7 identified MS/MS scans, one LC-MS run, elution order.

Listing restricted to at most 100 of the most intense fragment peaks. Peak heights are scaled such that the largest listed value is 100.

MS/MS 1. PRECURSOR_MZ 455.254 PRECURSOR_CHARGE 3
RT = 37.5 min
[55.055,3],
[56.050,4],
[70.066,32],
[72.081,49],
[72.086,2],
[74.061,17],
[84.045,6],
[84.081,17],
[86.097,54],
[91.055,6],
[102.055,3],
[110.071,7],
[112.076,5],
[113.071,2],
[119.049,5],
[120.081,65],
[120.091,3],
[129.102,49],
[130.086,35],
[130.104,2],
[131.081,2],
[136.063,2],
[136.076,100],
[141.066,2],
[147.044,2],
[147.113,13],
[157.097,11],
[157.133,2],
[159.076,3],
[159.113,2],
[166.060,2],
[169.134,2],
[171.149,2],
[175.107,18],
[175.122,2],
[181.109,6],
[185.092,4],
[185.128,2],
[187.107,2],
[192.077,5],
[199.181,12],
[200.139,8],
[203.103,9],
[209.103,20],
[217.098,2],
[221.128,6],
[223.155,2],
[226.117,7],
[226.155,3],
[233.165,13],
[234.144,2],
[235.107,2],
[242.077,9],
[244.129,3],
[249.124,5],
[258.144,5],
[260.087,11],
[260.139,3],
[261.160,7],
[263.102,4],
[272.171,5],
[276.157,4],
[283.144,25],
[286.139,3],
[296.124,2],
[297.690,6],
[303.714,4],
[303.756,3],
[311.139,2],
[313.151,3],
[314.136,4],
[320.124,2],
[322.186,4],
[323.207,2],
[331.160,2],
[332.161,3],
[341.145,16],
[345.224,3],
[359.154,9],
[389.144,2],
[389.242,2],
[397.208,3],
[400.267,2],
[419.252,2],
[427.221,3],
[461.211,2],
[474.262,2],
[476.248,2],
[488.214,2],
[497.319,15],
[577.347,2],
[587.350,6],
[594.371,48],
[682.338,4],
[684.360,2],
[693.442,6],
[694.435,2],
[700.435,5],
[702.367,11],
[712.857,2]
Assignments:
- 70.07: imm. P
- 74.06: y_1^2
- 84.05: imm. E-H2O
- 84.08: imm. K-NH3
- 86.10: imm. L/I
- 102.06: imm. E
- 120.08: imm. F
- 129.10: y_1-H2O
- 130.09: y_1-NH3
- 130.10: y_1-H2O isotope
- 147.11: y_1
- 175.11: a_2
- 185.09: b_2-H2O
- 203.10: b_2
- 258.14: y_2-H2O
- 276.16: y_2
- 296.12: int PSE-H2O
- 314.14: int PSE
- 332.16: b_3-H2O
- 389.24: y_3
- 427.22: int PSEI
- 684.36: y_6-H2O
- 702.37: y_6
Interpretation: TTFLAKPSEIEK [90%]
Modified residues: none
Elemental formula: C62H102N14O20
Explained intensity: 39%
Backbone bonds with an ion: 5 of 11

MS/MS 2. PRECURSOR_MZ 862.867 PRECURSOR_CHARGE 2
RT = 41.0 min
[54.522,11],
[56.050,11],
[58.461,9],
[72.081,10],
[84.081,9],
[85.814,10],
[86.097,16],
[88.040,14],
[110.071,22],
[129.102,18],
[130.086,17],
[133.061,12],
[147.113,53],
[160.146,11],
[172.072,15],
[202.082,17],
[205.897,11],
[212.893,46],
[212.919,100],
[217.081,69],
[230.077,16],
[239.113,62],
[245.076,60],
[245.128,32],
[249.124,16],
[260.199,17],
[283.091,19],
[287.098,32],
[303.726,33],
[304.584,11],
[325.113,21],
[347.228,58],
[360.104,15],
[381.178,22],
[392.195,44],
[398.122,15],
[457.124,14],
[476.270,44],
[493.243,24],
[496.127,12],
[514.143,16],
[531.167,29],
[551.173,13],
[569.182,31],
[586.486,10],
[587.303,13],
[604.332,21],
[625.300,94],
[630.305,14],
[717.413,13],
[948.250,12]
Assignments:
- 84.08: imm. K-NH3
- 86.10: imm. L/I
- 88.04: a_1
- 129.10: y_1-H2O
- 130.09: y_1-NH3
- 147.11: y_1
- 217.08: a_2
- 245.08: b_2
- 260.20: y_2
- 287.10: int DNG
- 347.23: y_3
- 360.10: b_3
- 457.12: b_4-NH3
- 476.27: y_4
- 514.14: b_5-NH3
- 531.17: b_5
- 587.30: y_5-NH3
- 604.33: y_5
- 717.41: y_6
Interpretation: DEDNGMGSSDLQESLK [99%]
Modified residues: none
Elemental formula: C67H109N19O32S
Explained intensity: 40%
Backbone bonds with an ion: 9 of 15

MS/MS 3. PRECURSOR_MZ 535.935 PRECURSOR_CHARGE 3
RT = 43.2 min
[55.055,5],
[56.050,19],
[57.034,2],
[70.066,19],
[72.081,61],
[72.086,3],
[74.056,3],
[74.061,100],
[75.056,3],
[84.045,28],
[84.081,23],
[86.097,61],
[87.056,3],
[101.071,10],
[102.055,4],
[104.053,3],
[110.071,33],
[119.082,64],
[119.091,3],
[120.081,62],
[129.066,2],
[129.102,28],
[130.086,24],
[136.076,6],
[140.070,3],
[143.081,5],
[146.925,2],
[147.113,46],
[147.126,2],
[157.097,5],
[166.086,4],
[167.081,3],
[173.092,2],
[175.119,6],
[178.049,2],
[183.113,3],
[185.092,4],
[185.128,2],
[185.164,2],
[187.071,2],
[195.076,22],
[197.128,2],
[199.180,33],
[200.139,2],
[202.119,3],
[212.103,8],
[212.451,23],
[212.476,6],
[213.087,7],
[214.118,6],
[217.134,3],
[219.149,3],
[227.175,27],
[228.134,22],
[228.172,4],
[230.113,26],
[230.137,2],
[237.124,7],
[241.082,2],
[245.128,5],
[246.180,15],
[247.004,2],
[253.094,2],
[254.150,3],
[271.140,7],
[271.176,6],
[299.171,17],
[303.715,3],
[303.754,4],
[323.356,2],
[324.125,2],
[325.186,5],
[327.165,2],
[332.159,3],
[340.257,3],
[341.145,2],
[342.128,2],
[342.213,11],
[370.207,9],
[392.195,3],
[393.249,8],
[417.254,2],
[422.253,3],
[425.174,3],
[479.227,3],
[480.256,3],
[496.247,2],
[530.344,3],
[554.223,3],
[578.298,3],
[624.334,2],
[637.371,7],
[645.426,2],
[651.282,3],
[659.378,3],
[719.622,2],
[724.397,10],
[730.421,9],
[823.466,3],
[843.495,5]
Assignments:
- 70.07: imm. P
- 72.08: imm. V
- 74.06: y_1^2
- 84.05: imm. E-H2O
- 84.08: imm. K-NH3
- 101.07: imm. Q
- 102.06: imm. E
- 110.07: imm. H
- 120.08: imm. F
- 129.10: y_1-H2O
- 130.09: y_1-NH3
- 147.11: y_1
- 157.10: int SP-CO
- 167.08: int SP-H2O
- 173.09: int TA
- 185.09: int SP
- 187.07: int AD
- 197.13: y_3^2
- 202.12: a_2
- 212.10: b_2-H2O
- 213.09: b_2-NH3
- 217.13: int PF-CO
- 228.17: y_2-H2O
- 230.11: b_2
- 245.13: int PF
- 246.18: y_2
- 253.09: int DH
- 332.16: int SPF
- 341.15: b_3-H2O
- 342.13: b_3-NH3
- 392.20: int PFF
- 393.25: y_3
- 425.17: int TADH
- 479.23: int SPFF
- 637.37: y_5
- 724.40: y_6
- 823.47: y_7
Interpretation: TQETADHVSPFFVK [99%]
Modified residues: none
Elemental formula: C73H108N18O23
Explained intensity: 54%
Backbone bonds with an ion: 7 of 13

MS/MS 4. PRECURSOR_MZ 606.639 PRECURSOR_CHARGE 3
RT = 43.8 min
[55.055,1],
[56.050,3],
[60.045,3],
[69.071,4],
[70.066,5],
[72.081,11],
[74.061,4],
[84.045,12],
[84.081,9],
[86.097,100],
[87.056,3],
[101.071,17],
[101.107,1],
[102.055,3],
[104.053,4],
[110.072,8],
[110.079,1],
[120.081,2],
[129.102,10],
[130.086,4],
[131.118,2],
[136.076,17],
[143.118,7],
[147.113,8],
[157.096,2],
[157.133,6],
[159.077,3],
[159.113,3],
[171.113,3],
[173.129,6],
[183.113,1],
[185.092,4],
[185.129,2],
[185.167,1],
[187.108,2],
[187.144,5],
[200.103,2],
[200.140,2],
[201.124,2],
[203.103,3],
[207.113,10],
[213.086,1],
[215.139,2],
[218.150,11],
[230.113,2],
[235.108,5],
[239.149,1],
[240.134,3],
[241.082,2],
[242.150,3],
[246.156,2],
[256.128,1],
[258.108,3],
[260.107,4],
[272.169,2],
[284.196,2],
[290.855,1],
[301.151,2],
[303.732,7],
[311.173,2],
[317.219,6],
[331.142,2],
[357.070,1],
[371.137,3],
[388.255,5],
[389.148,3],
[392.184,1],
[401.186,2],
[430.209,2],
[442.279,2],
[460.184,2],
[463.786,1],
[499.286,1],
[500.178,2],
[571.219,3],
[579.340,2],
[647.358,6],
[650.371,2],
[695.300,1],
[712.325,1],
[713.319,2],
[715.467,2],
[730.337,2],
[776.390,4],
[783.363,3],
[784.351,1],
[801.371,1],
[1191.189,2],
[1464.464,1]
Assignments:
- 60.05: imm. S
- 72.08: imm. V
- 74.06: y_1^2
- 84.05: imm. E-H2O
- 84.08: imm. K-NH3
- 86.10: imm. L/I
- 101.07: a_1
- 101.11: imm. K
- 102.06: imm. E
- 104.05: imm. M
- 120.08: b_2-H2O^2
- 129.10: y_1-H2O
- 130.09: y_1-NH3
- 143.12: int AV-CO
- 147.11: y_1
- 157.13: int AI-CO
- 159.08: int AS
- 159.11: y_3^2
- 171.11: int AV
- 185.09: b_3-NH3^2
- 185.13: int AI
- 200.10: int QA
- 200.14: y_2-H2O
- 201.12: y_2-NH3
- 218.15: y_2
- 230.11: int ASA
- 239.15: b_2-H2O
- 240.13: b_2-NH3
- 242.15: int IQ
- 258.11: int QE
- 260.11: int MQ
- 301.15: int ASAA
- 317.22: y_3
- 331.14: int MQA
- 371.14: int QEM-H2O
- 388.26: y_4
- 389.15: int QEM
- 392.18: b_8-H2O^2
- 401.19: b_8^2
- 430.21: int MQAV
- 460.18: int EMQA
- 499.29: y_5-NH3
- 647.36: y_6
- 712.33: b_7-H2O
- 713.32: b_7-NH3
- 730.34: b_7
- 776.39: y_7
- 783.36: b_8-H2O
- 784.35: b_8-NH3
- 801.37: b_8
Interpretation: QKEDASAAIQEMQAVAK [99%]
Modified residues: none
Elemental formula: C75H128N22O28S
Explained intensity: 71%
Backbone bonds with an ion: 8 of 16

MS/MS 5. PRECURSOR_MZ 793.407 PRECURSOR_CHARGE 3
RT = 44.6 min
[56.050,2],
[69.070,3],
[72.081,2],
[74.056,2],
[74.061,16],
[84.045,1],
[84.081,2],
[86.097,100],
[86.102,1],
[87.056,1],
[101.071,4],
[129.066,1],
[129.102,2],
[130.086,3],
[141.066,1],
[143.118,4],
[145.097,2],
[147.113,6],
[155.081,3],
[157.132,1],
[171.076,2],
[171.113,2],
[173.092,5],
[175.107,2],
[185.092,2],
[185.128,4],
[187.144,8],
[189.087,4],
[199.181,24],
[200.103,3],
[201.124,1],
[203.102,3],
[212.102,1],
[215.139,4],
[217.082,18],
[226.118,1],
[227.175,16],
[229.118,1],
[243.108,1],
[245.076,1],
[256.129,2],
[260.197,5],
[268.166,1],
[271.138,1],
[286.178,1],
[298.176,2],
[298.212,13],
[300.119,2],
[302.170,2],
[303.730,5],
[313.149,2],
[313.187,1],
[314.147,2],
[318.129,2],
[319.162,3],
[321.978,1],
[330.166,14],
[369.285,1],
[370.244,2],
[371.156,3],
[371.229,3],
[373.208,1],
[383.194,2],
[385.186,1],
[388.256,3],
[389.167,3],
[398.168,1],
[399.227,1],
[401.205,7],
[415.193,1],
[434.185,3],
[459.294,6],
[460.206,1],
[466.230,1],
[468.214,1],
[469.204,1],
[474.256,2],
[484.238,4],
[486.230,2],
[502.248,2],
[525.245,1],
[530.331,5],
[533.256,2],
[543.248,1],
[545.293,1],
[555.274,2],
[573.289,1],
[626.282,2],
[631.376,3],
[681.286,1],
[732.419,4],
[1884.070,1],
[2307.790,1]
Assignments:
- 74.06: y_1^2
- 84.05: imm. Q-NH3
- 84.08: imm. K-NH3
- 86.10: imm. L/I
- 87.06: imm. N
- 101.07: imm. Q
- 129.07: int AG
- 129.10: y_1-H2O
- 130.09: y_1-NH3
- 145.10: int AT-CO
- 147.11: y_1
- 155.08: int AT-H2O
- 157.13: int IA-CO
- 173.09: int AT
- 175.11: int TT-CO
- 185.09: int TT-H2O
- 185.13: int IA
- 187.14: int TL-CO
- 189.09: a_2
- 200.10: int AQ
- 201.12: int DI-CO
- 203.10: int TT
- 215.14: int TL
- 217.08: b_2
- 229.12: int DI
- 243.11: int QN
- 260.20: y_2
- 268.17: int IAT-H2O
- 271.14: int AAQ
- 286.18: int IAT
- 300.12: int TTD-H2O
- 302.17: a_3
- 313.19: int AQL
- 314.15: int AQN
- 318.13: int TTD
- 330.17: b_3
- 370.24: y_3-H2O
- 371.23: y_3-NH3
- 373.21: a_4
- 383.19: b_4-H2O
- 388.26: y_3
- 389.17: int DTTA
- 401.21: b_4
- 415.19: int TAQN
- 459.29: y_4
- 474.26: a_5
- 484.24: b_5-H2O
- 502.25: b_5
- 530.33: y_5
- 545.29: a_6
- 555.27: b_6-H2O
- 573.29: b_6
- 631.38: y_6
- 732.42: y_7
Interpretation: TDIATAQNAGTATLTTDTTAAQLK [99%]
Modified residues: none
Elemental formula: C98H168N28O40
Explained intensity: 71%
Backbone bonds with an ion: 12 of 23

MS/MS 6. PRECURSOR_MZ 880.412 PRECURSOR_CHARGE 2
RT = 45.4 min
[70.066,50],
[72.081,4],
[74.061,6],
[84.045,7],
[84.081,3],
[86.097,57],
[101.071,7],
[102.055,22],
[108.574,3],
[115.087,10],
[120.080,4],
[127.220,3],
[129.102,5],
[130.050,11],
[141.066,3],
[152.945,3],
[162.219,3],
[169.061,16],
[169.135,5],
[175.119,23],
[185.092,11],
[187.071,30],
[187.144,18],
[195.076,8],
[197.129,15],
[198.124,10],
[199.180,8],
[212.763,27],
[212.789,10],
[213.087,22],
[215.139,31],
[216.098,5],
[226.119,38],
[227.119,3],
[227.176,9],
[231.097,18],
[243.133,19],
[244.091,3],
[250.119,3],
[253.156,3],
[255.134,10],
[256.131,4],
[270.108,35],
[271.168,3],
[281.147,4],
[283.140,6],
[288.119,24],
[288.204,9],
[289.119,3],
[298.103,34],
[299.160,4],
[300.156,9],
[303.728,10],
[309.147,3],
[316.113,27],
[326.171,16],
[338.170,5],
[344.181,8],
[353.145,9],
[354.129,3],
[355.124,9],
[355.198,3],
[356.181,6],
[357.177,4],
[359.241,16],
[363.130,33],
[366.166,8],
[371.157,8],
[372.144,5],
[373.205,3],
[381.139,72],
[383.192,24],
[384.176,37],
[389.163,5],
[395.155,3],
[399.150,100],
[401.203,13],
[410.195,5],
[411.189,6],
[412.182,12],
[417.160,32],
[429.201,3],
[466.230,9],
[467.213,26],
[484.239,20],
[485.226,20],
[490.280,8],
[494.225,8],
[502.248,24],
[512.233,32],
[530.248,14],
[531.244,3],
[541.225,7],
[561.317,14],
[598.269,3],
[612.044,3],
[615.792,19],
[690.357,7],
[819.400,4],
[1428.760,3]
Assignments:
- 70.07: imm. P
- 74.06: imm. T
- 84.05: imm. E-H2O
- 86.10: imm. L/I
- 101.07: imm. Q
- 102.06: a_1
- 169.06: b_2-H2O
- 175.12: y_1
- 187.07: b_2
- 283.14: int PQG
- 288.12: a_3
- 288.20: y_2
- 298.10: b_3-H2O
- 316.11: b_3
- 326.17: int ETL-H2O
- 344.18: int ETL
- 359.24: y_3
- 399.15: b_4-H2O
- 401.20: int GETL
- 412.18: int PQGE
- 417.16: b_4
- 490.28: y_4
- 494.23: y_9-H2O^2
- 502.25: a_5
- 512.23: b_5-H2O
- 530.25: b_5
- 541.23: int PQGEE
- 561.32: y_5
- 615.79: y_11^2
- 690.36: y_6
- 819.40: y_7
Interpretation: EGETLPQGEEEAMALR [99%]
Modified residues: none
Elemental formula: C72H118N20O29S
Explained intensity: 47%
Backbone bonds with an ion: 11 of 15

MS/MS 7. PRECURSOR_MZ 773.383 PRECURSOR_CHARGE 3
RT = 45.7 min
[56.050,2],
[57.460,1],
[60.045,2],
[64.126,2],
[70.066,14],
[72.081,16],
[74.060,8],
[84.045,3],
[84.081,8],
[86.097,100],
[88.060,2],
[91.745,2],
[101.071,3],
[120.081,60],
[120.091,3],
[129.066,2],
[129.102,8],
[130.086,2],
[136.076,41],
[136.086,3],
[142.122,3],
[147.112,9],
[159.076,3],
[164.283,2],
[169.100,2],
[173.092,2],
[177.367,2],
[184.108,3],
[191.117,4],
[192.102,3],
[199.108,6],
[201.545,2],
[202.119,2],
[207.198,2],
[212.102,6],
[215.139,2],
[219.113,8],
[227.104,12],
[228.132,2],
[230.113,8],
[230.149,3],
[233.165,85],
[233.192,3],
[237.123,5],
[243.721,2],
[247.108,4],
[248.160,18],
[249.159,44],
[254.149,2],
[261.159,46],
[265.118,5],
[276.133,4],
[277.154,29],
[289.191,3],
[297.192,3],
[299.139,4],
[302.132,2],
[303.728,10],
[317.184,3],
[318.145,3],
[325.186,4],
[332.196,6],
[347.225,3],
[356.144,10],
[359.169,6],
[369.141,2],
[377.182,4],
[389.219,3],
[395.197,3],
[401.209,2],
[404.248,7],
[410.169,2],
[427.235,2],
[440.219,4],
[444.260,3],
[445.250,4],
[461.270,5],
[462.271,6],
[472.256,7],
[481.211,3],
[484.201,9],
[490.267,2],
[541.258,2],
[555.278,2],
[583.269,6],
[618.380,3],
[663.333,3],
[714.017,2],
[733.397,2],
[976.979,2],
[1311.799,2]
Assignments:
- 60.05: imm. S
- 70.07: imm. P
- 72.08: imm. V
- 74.06: y_1^2
- 84.05: imm. E-H2O
- 84.08: imm. K-NH3
- 86.10: imm. L/I
- 101.07: imm. Q
- 120.08: imm. F
- 129.07: int AG
- 129.10: y_1-H2O
- 130.09: y_1-NH3
- 147.11: y_1
- 159.08: int GT
- 191.12: int FA-CO
- 199.11: int TP
- 212.10: int AGT-H2O
- 219.11: int FA
- 227.10: int PE
- 228.13: int QV
- 230.11: int AGT
- 230.15: y_2-H2O
- 233.17: a_2
- 248.16: y_2
- 261.16: b_2
- 276.13: int FAG
- 332.20: b_3
- 347.23: y_3
- 356.14: int PEE
- 377.18: int FAGT
- 389.22: b_4
- 461.27: y_4
- 462.27: a_5
- 472.26: b_5-H2O
- 484.20: int PEEQ
- 490.27: b_5
- 583.27: int PEEQV
- 663.33: y_6
Interpretation: LFAGTPEEQVVLM(+15.99)SHSDNVTK [90%]
Modified residues: oxidation on M13
Elemental formula: C100H160N26O35S
Explained intensity: 66%
Backbone bonds with an ion: 9 of 20

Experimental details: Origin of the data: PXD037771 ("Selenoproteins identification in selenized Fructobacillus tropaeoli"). The analysed material came from Fructobacillus tropaeoli. The study examines how the lactic acid bacterium Fructobacillus tropaeoli CRL 2034 makes selenoproteins. Cells were grown with 0 or 5 ppm selenium, and their cell-free extracts were separated by size-exclusion chromatography with selenium detection by ICP-MS. The main selenium peak was then digested and analysed by shotgun proteomics. Sample conditions: strain: CRL 2034; material: cell-free extract; medium: MRSf; time: 24 h growth; extract: size-exclusion chromatography selenium peak fraction, trypsin digest. Peptides were produced with trypsin as the protease. Acquired on Q Exactive HF with HCD.